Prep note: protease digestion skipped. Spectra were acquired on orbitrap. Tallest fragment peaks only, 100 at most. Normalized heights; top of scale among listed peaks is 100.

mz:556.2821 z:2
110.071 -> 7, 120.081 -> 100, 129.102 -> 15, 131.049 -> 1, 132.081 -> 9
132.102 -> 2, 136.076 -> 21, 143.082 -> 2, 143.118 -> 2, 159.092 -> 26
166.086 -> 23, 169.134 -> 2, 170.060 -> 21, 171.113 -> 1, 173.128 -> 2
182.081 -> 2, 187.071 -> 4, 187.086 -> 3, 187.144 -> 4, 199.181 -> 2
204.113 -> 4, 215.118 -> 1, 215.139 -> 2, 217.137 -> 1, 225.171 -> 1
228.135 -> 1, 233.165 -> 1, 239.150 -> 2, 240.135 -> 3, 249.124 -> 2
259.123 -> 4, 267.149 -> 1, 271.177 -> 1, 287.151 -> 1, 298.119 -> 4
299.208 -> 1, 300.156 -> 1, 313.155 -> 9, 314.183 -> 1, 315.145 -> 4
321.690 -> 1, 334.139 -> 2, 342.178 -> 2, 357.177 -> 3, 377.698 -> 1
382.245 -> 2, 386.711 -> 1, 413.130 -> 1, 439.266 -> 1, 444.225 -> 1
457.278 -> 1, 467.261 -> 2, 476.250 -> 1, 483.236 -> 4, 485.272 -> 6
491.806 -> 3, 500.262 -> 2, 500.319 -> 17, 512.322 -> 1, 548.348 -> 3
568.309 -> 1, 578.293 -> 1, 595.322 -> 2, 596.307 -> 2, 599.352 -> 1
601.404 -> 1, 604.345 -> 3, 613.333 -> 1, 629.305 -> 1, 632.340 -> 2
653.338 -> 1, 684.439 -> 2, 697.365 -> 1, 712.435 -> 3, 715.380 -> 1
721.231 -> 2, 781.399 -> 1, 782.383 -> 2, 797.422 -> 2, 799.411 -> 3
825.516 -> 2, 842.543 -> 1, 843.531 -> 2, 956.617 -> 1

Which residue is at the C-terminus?
Phenylalanine, symbol F.

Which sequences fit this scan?
WQKGIGEFF
How sure: 0.99

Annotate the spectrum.
y1 at 166.086, y2 at 313.155, y7 at 797.422, b2 at 315.145, b4 at 500.262, b7 at 799.411, b2-NH3 at 298.119, b4-NH3 at 483.236, b6-NH3 at 653.338, b7-H2O at 781.399, b7-NH3 at 782.383, a2 at 287.151, int. GI-CO at 143.118, int. GI at 171.113, int. GE at 187.071, int. GIG at 228.135, int. KGI at 299.208, int. IGE at 300.156, int. QKG at 314.183, int. GEF at 334.139, int. GIGE at 357.177, immonium F at 120.081, immonium W at 159.092

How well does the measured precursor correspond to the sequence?
Against the calculated m/z of 556.2822, the error is -0.2 ppm.